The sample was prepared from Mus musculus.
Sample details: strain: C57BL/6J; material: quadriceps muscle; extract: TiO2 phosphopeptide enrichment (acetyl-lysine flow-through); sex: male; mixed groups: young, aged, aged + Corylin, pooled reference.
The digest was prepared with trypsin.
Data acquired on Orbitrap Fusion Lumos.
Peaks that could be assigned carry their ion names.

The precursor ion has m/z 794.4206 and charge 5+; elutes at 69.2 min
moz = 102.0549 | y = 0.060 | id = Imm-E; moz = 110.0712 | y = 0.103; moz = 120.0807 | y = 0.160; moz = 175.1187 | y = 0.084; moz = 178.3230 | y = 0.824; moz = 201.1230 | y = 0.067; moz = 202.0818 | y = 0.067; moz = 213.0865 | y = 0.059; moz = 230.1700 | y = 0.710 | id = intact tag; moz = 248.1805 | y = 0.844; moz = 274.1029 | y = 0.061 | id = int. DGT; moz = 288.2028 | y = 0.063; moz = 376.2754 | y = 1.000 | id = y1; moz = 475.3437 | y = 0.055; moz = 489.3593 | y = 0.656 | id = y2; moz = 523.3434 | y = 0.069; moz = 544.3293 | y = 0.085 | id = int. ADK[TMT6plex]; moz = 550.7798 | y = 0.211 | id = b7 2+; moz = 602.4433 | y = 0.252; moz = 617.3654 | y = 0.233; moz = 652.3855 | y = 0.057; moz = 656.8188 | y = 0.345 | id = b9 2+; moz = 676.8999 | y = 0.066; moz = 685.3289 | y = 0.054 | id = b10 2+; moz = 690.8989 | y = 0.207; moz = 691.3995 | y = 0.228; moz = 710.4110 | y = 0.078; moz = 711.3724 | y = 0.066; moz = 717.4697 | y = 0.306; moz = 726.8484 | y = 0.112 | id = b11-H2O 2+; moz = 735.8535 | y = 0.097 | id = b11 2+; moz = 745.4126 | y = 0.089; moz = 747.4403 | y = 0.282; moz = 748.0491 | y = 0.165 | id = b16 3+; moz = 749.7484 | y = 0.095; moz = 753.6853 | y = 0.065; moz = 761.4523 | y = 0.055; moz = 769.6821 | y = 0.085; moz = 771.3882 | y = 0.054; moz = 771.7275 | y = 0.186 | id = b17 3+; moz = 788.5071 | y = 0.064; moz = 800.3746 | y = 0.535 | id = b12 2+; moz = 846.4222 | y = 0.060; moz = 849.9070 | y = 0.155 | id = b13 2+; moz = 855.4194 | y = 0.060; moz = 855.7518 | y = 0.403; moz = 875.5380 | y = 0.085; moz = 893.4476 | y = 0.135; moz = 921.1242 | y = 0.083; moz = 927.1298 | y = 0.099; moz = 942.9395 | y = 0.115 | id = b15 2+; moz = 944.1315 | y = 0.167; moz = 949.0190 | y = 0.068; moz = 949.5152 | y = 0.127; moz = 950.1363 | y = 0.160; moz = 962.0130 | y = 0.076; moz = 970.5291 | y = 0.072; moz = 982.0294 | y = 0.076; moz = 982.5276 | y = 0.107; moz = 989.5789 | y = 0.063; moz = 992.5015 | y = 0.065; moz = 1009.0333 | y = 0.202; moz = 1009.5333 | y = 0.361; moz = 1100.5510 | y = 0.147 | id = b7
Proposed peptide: [TMT6plex]-QREEQAEPDGTEVADK[TMT6plex]AGYLMGLNSAEMLK[TMT6plex] 90%
Modified residues: a TMT 6/10/11-plex tag on the N-terminus, a TMT 6/10/11-plex tag on K16 and a TMT 6/10/11-plex tag on K30
Chemical formula: C161[13C]12H282N41[15N]3O57S2
Calculated monoisotopic mass: 3967.0276 Da
Precursor mass error: +9.8 ppm
Cleavages seen: 11 of 29
Protein: Myosin, heavy polypeptide 13, skeletal muscle (Myh13, B1AR69)
Residues: 370-399
Protein's organism: Mus musculus
Residues whose order the peaks leave open: Q1-E7, P8-D9, A14-D15, G18-M28